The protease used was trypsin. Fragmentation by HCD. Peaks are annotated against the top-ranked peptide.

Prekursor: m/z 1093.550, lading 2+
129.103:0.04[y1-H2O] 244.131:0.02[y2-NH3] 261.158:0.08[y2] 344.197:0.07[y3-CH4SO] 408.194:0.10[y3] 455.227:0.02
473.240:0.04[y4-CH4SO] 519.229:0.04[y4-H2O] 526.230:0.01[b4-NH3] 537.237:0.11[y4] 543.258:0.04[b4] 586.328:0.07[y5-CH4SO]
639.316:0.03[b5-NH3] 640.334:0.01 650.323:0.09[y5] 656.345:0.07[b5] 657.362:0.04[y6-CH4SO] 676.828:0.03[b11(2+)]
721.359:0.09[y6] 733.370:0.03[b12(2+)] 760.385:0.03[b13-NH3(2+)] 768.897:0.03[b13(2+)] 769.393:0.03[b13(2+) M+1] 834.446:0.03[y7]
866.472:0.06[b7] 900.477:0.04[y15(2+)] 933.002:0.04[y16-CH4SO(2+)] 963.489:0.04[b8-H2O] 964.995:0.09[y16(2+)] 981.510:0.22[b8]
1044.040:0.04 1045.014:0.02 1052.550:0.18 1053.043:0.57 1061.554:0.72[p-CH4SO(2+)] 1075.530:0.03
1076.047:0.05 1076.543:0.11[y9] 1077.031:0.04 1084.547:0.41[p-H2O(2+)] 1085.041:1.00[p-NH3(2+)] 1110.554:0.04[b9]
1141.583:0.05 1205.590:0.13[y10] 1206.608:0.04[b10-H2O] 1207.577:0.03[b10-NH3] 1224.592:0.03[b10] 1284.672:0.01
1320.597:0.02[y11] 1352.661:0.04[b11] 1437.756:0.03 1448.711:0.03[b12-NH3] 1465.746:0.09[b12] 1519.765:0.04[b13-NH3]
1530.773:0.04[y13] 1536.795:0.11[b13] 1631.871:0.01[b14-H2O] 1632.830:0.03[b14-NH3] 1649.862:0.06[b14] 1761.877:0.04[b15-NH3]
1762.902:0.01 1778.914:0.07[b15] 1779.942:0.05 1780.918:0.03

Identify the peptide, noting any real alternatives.
QEERLPIDENQLALEM(ox)NK
Probability correct: 0.99

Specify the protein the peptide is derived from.
Neprilysin (MME, P08473), residues 258 to 275.

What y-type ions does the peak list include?
y2, y3, y4, y5, y6, y7, y9, y10, y11, y13, y15 and y16.

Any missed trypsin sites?
It contains 1, located after R4.